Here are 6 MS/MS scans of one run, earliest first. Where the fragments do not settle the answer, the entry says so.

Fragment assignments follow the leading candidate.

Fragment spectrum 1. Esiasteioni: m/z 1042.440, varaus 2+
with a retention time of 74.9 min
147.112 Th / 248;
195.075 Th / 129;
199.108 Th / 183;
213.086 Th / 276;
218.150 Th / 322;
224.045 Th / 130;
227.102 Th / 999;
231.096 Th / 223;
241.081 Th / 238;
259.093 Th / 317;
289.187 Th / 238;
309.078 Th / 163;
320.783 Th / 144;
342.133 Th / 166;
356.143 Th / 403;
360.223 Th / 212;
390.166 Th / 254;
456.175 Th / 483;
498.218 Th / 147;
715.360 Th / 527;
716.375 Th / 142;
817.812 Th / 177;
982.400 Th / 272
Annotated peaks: 147.112 (y1), 218.150 (y2), 289.187 (y3), 360.223 (y4), 715.360 (y7), 259.093 (b2), 241.081 (b2-H2O), 231.096 (a2), 356.143 (internal-EEP), 390.166 (internal-PEY), 456.175 (internal-PDQD), 498.218 (internal-PEEAA)
Possible identities:
1. EEEPEYHPDQDPEEAAAK: 0.90
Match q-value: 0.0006
Residues whose order the peaks leave open: E3-D11, P12-E14

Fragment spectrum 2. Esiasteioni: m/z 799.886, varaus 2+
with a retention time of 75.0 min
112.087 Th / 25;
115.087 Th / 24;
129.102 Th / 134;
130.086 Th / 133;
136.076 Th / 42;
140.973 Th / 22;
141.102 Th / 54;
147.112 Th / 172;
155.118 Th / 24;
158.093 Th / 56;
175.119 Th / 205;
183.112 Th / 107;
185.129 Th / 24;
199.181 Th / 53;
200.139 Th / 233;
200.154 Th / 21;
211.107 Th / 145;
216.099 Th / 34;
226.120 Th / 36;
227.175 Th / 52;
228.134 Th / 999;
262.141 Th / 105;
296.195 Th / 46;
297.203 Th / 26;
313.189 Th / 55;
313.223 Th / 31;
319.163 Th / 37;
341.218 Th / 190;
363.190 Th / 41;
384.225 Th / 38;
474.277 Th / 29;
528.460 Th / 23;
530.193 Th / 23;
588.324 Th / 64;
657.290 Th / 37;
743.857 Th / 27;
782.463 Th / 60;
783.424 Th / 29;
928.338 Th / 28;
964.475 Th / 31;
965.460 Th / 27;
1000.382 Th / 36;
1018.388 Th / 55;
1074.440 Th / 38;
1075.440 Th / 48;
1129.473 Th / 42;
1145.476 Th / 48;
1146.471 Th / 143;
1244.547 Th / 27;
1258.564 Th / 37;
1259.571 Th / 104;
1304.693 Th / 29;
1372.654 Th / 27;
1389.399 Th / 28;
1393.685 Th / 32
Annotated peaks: 147.112 (y1), 262.141 (y2), 363.190 (y3), 1074.440 (y10), 1145.476 (y11), 1258.564 (y12), 228.134 (b2), 341.218 (b3), 964.475 (b9), 129.102 (y1-H2O), 130.086 (y1-NH3), 211.107 (b2-NH3), 200.139 (a2), 313.223 (a3), 185.129 (internal-LA), 199.181 (internal-IL-CO), 216.099 (internal-NT), 227.175 (internal-IL), 1075.440 (y10 isotope)
Possible identities:
1. INILASNTDSANTDK + a sodium ion in place of a proton (+21.982 Da) (site open): 0.90

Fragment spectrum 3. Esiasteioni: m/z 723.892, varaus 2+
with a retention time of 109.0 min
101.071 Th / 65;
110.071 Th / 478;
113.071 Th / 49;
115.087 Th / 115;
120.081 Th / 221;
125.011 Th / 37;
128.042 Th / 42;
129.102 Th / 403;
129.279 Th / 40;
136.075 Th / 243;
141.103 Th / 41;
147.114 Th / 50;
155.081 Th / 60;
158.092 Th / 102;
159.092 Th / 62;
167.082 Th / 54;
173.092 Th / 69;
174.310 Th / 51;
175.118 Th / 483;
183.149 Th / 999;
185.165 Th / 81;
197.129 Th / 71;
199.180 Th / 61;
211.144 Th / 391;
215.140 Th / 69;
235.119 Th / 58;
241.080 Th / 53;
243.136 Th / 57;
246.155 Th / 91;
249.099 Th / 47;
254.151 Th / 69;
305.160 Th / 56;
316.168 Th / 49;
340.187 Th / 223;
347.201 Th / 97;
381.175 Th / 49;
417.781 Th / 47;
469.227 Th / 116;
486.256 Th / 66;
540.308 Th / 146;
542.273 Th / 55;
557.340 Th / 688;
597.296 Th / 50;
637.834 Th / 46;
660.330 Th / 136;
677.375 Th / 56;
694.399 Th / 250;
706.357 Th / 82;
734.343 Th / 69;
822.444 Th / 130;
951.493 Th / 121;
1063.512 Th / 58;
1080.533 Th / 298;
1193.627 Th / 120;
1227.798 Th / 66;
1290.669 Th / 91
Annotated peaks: 175.118 (y1), 246.155 (y2), 347.201 (y3), 557.340 (y5), 694.399 (y6), 822.444 (y7), 951.493 (y8), 1080.533 (y9), 1193.627 (y10), 1290.669 (y11), 254.151 (b3), 158.092 (y1-NH3), 540.308 (y5-NH3), 677.375 (y6-NH3), 1063.512 (y9-NH3), 542.273 (b10-NH3++), 129.102 (a2), 155.081 (internal-TA-H2O), 173.092 (internal-TA), 183.149 (internal-PI-CO), 197.129 (internal-VP), 211.144 (internal-PI), 215.140 (internal-IT), 235.119 (internal-HP), 340.187 (internal-PIE), 469.227 (internal-PIEE), 734.343 (internal-PIEEQH), 101.071 (imm(Q)), 110.071 (imm(H))
Possible identities:
1. GVPIEEQHPITAR: 0.99
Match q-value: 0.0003
From protein: Uncharacterized protein (CHLRE_02g144450v5, A8J0T8)
Protein positions: 97-109
Residues whose order the peaks leave open: G1-V2, P9-I10

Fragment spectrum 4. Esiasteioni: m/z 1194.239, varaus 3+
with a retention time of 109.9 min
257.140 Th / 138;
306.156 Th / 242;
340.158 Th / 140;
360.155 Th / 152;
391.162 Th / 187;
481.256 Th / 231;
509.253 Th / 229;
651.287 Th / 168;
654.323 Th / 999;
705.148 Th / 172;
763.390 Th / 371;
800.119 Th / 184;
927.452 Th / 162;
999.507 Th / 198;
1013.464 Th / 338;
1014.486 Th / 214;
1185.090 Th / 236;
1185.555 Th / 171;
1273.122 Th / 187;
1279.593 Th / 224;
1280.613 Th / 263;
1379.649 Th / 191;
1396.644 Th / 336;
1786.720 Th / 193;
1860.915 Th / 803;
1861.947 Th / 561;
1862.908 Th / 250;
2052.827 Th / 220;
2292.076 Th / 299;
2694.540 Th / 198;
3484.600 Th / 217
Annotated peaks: 654.323 (y6), 1013.464 (y9), 1185.555 (y11), 1396.644 (y13), 2292.076 (y22), 1273.122 (y24++), 391.162 (b3), 306.156 (internal-PAH), 360.155 (internal-DFP)
Possible identities:
1. QDFPAHPIEPRPPAPGGQYQPNTAPFDGTSAYR via the M+1 peak: 0.55
2. another sequence or form: 0.45

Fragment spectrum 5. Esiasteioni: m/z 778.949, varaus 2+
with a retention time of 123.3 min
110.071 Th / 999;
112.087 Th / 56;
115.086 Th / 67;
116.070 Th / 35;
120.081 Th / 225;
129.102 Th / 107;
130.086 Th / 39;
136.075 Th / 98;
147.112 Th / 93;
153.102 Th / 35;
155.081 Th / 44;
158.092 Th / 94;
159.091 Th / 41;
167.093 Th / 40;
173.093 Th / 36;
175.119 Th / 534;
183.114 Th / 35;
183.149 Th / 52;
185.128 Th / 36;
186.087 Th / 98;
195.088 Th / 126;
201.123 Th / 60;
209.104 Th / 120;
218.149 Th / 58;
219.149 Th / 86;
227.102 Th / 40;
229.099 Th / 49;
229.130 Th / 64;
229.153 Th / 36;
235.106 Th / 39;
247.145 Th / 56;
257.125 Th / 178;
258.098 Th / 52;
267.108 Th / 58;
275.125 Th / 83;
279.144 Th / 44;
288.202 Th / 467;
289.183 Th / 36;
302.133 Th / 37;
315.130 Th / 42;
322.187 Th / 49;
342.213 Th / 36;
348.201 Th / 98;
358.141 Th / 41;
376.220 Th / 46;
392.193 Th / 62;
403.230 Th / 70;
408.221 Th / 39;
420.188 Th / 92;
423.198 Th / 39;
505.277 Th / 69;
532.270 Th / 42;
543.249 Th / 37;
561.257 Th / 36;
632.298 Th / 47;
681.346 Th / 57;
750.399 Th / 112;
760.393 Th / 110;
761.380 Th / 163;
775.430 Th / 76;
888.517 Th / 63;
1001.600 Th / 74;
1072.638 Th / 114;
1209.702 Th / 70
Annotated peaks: 175.119 (y1), 288.202 (y2), 403.230 (y3), 775.430 (y7), 888.517 (y8), 1001.600 (y9), 1072.638 (y10), 1209.702 (y11), 348.201 (b3), 158.092 (y1-NH3), 183.149 (a2), 185.128 (internal-AL), 209.104 (internal-HA), 275.125 (internal-HH), 322.187 (internal-HAL), 110.071 (imm(H)), 112.087 (imm(R-NH3))
Possible identities:
1. PLHHALIGTTLDIR: 0.99
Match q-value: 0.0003
Residues whose order the peaks leave open: P1-H3, G8-L11

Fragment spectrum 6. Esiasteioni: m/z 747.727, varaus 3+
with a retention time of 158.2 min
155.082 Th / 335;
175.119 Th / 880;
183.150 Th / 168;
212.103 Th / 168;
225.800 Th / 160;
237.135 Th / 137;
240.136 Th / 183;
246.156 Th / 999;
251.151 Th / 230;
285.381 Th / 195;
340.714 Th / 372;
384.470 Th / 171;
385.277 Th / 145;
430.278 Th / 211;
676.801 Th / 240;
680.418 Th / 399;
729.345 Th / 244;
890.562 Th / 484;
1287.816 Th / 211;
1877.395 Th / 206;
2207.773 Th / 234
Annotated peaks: 175.119 (y1), 430.278 (y4), 680.418 (y6), 340.714 (y6++), 890.562 (y8), 155.082 (b2), 212.103 (b3), 237.135 (internal-HV), 251.151 (internal-LH)
Possible identities:
1. GPGMAAHVTDAAGNTPLHLAALR: 0.90
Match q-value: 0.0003
From protein: Flagellar associated protein (CHLRE_14g614850v5, A0A2K3CXH6)
Protein positions: 315-337
Residues whose order the peaks leave open: G1-P2, M4-T15, P16-L17, H18-L19, A20-L22

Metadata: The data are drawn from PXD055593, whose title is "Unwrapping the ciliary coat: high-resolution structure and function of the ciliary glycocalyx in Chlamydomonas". Taxon: Chlamydomonas reinhardtii. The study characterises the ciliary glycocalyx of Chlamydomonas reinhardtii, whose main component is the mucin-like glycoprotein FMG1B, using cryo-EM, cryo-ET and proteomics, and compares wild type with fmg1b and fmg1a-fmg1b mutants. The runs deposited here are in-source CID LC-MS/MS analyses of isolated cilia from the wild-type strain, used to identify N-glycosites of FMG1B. The sample: strain: M32; genotype: wild type; material: isolated cilia. The digest was prepared with trypsin. Run on Q Exactive HF, fragmented with HCD.